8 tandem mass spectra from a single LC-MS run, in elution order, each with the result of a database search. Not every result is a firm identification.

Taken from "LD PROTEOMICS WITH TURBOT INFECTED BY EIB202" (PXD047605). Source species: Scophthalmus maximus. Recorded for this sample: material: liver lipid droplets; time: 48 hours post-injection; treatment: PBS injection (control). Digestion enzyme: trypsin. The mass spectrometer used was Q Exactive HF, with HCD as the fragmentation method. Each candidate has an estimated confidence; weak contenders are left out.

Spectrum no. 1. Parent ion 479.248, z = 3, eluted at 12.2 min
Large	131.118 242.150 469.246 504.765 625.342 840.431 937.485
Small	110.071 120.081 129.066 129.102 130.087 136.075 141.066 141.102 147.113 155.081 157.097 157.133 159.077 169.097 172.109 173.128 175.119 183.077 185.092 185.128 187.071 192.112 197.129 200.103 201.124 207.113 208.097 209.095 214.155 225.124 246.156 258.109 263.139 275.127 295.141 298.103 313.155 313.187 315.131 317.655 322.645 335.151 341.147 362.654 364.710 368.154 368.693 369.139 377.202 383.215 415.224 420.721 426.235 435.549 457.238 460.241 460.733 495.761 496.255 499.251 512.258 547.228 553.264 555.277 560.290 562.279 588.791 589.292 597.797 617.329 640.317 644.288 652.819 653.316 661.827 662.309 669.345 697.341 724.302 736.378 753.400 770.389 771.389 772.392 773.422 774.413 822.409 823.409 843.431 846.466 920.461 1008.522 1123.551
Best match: LQADAPSQLEHAR
Assignment confidence: confident, 99%
Other possibilities: none
Ions assigned: [(469.25, "y8²⁺"), (937.49, "y8"), (242.15, "b2"), (504.77, "y9²⁺"), (840.43, "y7"), (625.34, "y5"), (597.80, "y11²⁺"), (512.26, "y4"), (653.32, "y12-NH3²⁺"), (225.12, "b2-NH3"), (383.22, "y3"), (187.07, "int(AD)"), (753.40, "y6"), (175.12, "y1"), (562.28, "y10²⁺"), (460.73, "y8-NH3²⁺"), (420.72, "y7²⁺"), (258.11, "int(ADA)"), (246.16, "y2"), (1008.52, "y9"), (185.09, "int(PS)"), (652.82, "y12-H2O²⁺"), (460.24, "y8-H2O²⁺"), (159.08, "int(AD-CO)"), (110.07, "imm(H)"), (368.69, "y6-NH3²⁺"), (157.10, "int(PS-CO)"), (589.29, "y11-H2O²⁺ 13C"), (588.79, "y11-H2O²⁺"), (1123.55, "y10"), (496.26, "y9-NH3²⁺"), (200.10, "int(QA)"), (736.38, "y6-NH3"), (377.20, "y6²⁺"), (920.46, "y8-NH3"), (823.41, "y7-NH3"), (313.19, "b3"), (172.11, "int(QA-CO)"), (495.76, "y9-H2O²⁺"), (214.16, "a2"), (499.25, "b5"), (141.10, "int(AP-CO)"), (169.10, "int(AP)"), (192.11, "y3²⁺"), (555.28, "int(PSQLE)"), (661.83, "y12²⁺"), (426.24, "int(PSQL)"), (315.13, "int(QAD)")]

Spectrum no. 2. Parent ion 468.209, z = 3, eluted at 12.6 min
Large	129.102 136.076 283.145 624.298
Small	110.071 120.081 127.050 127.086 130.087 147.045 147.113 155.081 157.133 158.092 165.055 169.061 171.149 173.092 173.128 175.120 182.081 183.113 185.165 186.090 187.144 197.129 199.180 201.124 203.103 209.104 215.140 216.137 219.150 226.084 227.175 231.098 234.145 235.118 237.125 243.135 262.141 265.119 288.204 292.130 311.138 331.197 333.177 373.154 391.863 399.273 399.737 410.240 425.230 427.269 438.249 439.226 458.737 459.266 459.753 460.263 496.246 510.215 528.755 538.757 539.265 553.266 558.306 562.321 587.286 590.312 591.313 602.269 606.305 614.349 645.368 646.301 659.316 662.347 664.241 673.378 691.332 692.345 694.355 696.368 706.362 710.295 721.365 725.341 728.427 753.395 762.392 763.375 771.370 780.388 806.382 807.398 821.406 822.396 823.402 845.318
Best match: KINAMYDHTM(ox)Y
Assignment confidence: tentative, 40%
Other possibilities: none
Ions assigned: [(136.08, "imm(Y)"), (110.07, "imm(H)"), (427.27, "b4"), (182.08, "y1"), (265.12, "y2-CH4SO"), (721.37, "b6"), (845.32, "y6"), (410.24, "b4-NH3"), (602.27, "b10-H2O²⁺"), (528.76, "b9-H2O²⁺"), (558.31, "b5"), (399.27, "a4"), (664.24, "y5-H2O")]

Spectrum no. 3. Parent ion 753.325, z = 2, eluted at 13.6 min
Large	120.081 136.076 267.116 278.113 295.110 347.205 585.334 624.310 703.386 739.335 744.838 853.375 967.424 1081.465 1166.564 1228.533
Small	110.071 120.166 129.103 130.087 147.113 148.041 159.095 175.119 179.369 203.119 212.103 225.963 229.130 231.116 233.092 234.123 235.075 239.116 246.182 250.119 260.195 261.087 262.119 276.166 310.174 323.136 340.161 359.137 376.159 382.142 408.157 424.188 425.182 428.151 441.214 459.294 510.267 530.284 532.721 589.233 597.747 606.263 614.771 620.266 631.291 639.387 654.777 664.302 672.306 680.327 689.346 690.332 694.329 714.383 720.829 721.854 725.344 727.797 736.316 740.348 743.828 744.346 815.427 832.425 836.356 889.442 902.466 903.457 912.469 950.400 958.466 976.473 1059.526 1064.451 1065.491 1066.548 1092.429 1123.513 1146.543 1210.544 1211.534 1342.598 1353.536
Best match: YNFNNNN(deam)NYATR
Assignment confidence: fairly confident, 95%
Other possibilities: none
Ions assigned: [(136.08, "imm(Y)"), (278.11, "b2"), (1081.47, "y9"), (1228.53, "y10"), (967.42, "y8"), (624.31, "y5"), (739.34, "y6"), (120.08, "imm(F)"), (853.38, "y7"), (347.21, "y3"), (175.12, "y1"), (276.17, "y2"), (510.27, "y4"), (261.09, "b2-NH3"), (425.18, "b3"), (250.12, "a2"), (262.12, "int(NF)"), (950.40, "y8-NH3"), (836.36, "y7-NH3"), (408.16, "b3-NH3"), (376.16, "int(NFN)"), (234.12, "int(NF-CO)"), (614.77, "y10²⁺"), (532.72, "y9-NH3²⁺")]

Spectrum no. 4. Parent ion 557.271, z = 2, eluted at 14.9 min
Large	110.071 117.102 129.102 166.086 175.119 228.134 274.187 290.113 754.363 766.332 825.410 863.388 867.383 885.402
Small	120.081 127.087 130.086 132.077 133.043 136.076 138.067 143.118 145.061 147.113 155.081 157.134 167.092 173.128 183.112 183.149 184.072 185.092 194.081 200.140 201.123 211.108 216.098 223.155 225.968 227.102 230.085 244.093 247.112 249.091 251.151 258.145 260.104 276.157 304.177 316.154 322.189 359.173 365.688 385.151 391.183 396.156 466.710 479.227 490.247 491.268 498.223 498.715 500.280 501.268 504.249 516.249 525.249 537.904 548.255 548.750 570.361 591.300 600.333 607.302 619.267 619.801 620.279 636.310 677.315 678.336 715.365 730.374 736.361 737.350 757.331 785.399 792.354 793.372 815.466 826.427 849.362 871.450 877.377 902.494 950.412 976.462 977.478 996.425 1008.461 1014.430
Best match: VQMYTVDEK isolated at M+1
Assignment confidence: confident, 99%
Other possibilities: none
Ions assigned: [(867.38, "y7-H2O"), (885.40, "y7"), (228.13, "b2"), (129.10, "y1-H2O"), (754.36, "y6"), (136.08, "imm(Y)"), (211.11, "b2-NH3"), (591.30, "y5"), (996.43, "y8-NH3"), (147.11, "y1"), (276.16, "y2"), (391.18, "y3"), (498.72, "y8-NH3²⁺"), (130.09, "y1-NH3"), (498.22, "y8-H2O²⁺"), (258.15, "y2-H2O"), (548.26, "parent-NH3²⁺"), (490.25, "y4"), (200.14, "a2"), (396.16, "int(MYT)"), (359.17, "b3")]

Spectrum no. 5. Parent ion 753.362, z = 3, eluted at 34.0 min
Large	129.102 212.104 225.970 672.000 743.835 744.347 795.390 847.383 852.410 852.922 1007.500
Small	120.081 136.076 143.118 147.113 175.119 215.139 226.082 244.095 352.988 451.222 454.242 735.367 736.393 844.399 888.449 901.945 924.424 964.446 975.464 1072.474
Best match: ENPNVNPGEFLAKPSEETER isolated at M+1
Assignment confidence: fairly confident, 90%
Other possibilities: none
Ions assigned: [(672.00, "y18³⁺"), (795.39, "y14²⁺"), (852.41, "y15²⁺"), (847.38, "y7"), (1007.50, "y18²⁺"), (901.95, "y16²⁺"), (120.08, "imm(F)"), (244.10, "b2"), (975.46, "y8"), (175.12, "y1"), (226.08, "b2-H2O")]

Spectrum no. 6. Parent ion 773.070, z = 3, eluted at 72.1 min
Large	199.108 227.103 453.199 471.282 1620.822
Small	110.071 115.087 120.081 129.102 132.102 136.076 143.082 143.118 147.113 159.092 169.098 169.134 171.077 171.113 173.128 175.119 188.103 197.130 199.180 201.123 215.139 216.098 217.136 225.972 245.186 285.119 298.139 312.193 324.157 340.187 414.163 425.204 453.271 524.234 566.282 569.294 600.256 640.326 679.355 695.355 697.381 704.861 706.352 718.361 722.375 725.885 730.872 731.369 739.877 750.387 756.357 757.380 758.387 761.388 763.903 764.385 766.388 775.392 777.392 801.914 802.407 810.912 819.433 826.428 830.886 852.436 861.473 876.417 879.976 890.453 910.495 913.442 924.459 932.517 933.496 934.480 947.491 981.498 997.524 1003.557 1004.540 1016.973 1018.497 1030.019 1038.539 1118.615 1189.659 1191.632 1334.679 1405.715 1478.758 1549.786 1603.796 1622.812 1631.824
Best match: NTSESVLLHPLDTAAAPEPELL
Assignment confidence: confident, 99%
Other possibilities: none
Ions assigned: [(471.28, "y4"), (453.20, "int(PEPE)"), (1620.82, "b16"), (340.19, "int(PEL)"), (216.10, "b2"), (245.19, "y2"), (188.10, "a2"), (697.38, "y6"), (981.50, "b9"), (802.41, "b16-NH3²⁺"), (766.39, "b15-H2O²⁺"), (1549.79, "b15"), (775.39, "b15²⁺"), (731.37, "b14-H2O²⁺ 13C"), (801.91, "b16-H2O²⁺"), (298.14, "int(APE)"), (730.87, "b14-H2O²⁺"), (739.88, "b14²⁺"), (110.07, "imm(H)"), (810.91, "b16²⁺"), (695.36, "b13-H2O²⁺"), (414.16, "b4-H2O"), (566.28, "int(PEPEL)"), (1603.80, "b16-NH3"), (132.10, "y1"), (910.50, "y9"), (324.16, "int(PEP)"), (285.12, "b3-H2O"), (600.26, "b6-H2O"), (1191.63, "b11"), (453.27, "y4-H2O"), (569.29, "int(PLDTAA)"), (1478.76, "b14"), (826.43, "b8-H2O")]

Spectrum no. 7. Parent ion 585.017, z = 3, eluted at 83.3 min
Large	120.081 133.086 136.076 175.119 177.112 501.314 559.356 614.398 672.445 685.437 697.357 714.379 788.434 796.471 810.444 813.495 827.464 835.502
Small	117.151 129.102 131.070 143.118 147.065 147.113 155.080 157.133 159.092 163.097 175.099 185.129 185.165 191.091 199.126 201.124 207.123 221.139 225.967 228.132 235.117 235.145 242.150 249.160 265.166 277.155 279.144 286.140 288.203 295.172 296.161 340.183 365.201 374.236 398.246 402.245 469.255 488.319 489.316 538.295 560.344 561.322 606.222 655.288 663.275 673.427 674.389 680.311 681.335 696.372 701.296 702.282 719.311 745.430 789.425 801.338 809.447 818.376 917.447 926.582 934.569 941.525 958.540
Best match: IALNTSNIIQAIVNLR
Assignment confidence: confident, 99%
Other possibilities: none
Ions assigned: [(813.50, "y7"), (685.44, "y6"), (501.31, "y4"), (614.40, "y5"), (827.46, "b8"), (175.12, "y1"), (810.44, "b8-NH3"), (714.38, "b7"), (796.47, "y7-NH3"), (697.36, "b7-NH3"), (926.58, "y8"), (402.25, "y3"), (696.37, "b7-H2O"), (157.13, "a2"), (185.13, "b2"), (809.45, "b8-H2O"), (288.20, "y2")]

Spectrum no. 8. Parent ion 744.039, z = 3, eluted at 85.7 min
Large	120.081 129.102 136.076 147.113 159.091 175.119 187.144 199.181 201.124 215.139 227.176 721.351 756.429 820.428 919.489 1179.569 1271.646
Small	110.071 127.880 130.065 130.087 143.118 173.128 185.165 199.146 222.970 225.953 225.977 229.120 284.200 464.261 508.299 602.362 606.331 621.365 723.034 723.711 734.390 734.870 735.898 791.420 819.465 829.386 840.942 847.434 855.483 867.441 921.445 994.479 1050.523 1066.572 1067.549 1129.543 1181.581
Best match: IIGVDSDFFANMVVDAAM(ox)AVK isolated at M+1
Assignment confidence: confident, 99%
Other possibilities: none
Ions assigned: [(120.08, "imm(F)"), (820.43, "y8"), (199.18, "a2"), (147.11, "y1"), (721.35, "y7"), (1179.57, "b11"), (919.49, "y9"), (756.43, "y8-CH4SO"), (227.18, "b2"), (129.10, "y1-H2O"), (847.43, "b8"), (130.09, "y1-NH3"), (994.48, "b9"), (606.33, "y6"), (1050.52, "y10"), (284.20, "b3"), (464.26, "y4")]